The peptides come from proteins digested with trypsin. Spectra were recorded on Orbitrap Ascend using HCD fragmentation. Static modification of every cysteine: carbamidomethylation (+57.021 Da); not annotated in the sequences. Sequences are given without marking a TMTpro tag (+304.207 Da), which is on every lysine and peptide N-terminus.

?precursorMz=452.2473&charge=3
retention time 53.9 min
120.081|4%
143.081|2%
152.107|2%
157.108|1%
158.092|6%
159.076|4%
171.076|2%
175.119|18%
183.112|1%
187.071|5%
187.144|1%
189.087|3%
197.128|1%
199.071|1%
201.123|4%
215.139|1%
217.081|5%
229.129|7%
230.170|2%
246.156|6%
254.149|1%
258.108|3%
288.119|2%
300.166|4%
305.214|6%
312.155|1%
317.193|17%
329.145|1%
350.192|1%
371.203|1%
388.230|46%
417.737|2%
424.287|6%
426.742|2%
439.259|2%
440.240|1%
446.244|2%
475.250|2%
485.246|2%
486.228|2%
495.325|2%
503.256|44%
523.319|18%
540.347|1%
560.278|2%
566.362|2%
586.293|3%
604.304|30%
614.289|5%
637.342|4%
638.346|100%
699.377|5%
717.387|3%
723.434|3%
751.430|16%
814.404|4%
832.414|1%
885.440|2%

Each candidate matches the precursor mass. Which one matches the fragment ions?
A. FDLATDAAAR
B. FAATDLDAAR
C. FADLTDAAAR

Option C, FADLTDAAAR.

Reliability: very high
Ion assignments:
m/z 175.119: y1
m/z 246.156: y2
m/z 317.193: y3
m/z 388.230: y4
m/z 503.256: y5
m/z 604.304: y6
m/z 717.387: y7
m/z 832.414: y8
m/z 523.319: b2
m/z 638.346: b3
m/z 751.430: b4
m/z 157.108: y1-H2O
m/z 158.092: y1-NH3
m/z 229.129: y2-NH3
m/z 300.166: y3-NH3
m/z 371.203: y4-NH3
m/z 485.246: y5-H2O
m/z 486.228: y5-NH3
m/z 586.293: y6-H2O
m/z 699.377: y7-H2O
m/z 350.192: y7-H2O^2+
m/z 814.404: y8-H2O
m/z 885.440: y9-H2O
m/z 424.287: a1
m/z 495.325: a2
m/z 723.434: a4
m/z 446.244: p-H2O^3+
m/z 143.081: internal-AA
m/z 159.076: internal-AD-CO
m/z 187.071: internal-AD
m/z 187.144: internal-LT-CO
m/z 189.087: internal-TD-CO
m/z 197.128: internal-LT-H2O
m/z 199.071: internal-TD-H2O
m/z 215.139: internal-LT
m/z 217.081: internal-TD
m/z 258.108: internal-DAA
m/z 288.119: internal-TDA
m/z 329.145: internal-DAAA
m/z 120.081: imm F
m/z 305.214: cleaved tag